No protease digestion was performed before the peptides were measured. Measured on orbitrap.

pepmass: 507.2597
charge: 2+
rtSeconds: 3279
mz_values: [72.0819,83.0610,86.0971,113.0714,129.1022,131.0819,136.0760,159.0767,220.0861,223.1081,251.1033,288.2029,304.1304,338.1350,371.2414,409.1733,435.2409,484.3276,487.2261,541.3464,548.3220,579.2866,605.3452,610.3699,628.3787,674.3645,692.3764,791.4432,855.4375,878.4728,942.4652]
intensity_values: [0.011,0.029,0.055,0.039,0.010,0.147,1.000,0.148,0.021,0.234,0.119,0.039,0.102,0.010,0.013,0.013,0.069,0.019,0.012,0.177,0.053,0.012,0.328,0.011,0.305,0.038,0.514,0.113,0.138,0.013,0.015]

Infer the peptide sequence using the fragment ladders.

The precursor ion (m/z 507.2597, charge 2+) has a neutral mass of 1012.505 Da.

y-ion series, C-terminus onward, starting at 19.018 (water plus a proton):
y2 288.2029: +269.1851 = a gap consistent with L/I + R
y3 435.2409: +147.0380 = M(+15.99)
y4 548.3220: +113.0811 = L/I
y5 605.3452: +57.0232 = G
y6 692.3764: +87.0312 = S
y7 855.4375: +163.0611 = Y
y8 942.4652: +87.0277 = S
Step from the final y ion to the whole peptide (MH+): 71.05 = A

With a proton (1.007) as the starting point, the b ladder from the N-terminus reads:
b2 159.0767: +158.0694 = a gap consistent with A + S, or G + T
b4 409.1733: +250.0966 = a gap consistent with C + F, or S + Y
b6 579.2866: +170.1133 = a gap consistent with A + V, or G + L/I
Subtract the last b ion from the whole peptide (MH+, less water): 416.21 = a gap, not read here

Result: ASYSGLM(ox)(269.1851 Da), incomplete where a mass is shown. Leu and Ile weigh the same, so both are written L.

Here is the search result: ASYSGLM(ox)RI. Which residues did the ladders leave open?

The gap of 269.1851 is RI, calculated 269.185.
The whole peptide comes to 1012.501 Da, against 1012.505 measured.

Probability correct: 99%
Identified fragments: 86.0971 (immonium L/I) | 131.0819 (a2) | 136.0760 (immonium Y) | 159.0767 (b2) | 223.1081 (SY-CO internal) | 251.1033 (SY internal) | 288.2029 (y2) | 304.1304 (b3-H2O) | 338.1350 (SYS internal) | 371.2414 (y3-CH4SO) | 409.1733 (b4) | 435.2409 (y3) | 484.3276 (y4-CH4SO) | 541.3464 (y5-CH4SO) | 548.3220 (y4) | 579.2866 (b6) | 605.3452 (y5) | 628.3787 (y6-CH4SO) | 674.3645 (y6-H2O) | 692.3764 (y6) | 791.4432 (y7-CH4SO) | 855.4375 (y7) | 878.4728 (y8-CH4SO) | 942.4652 (y8)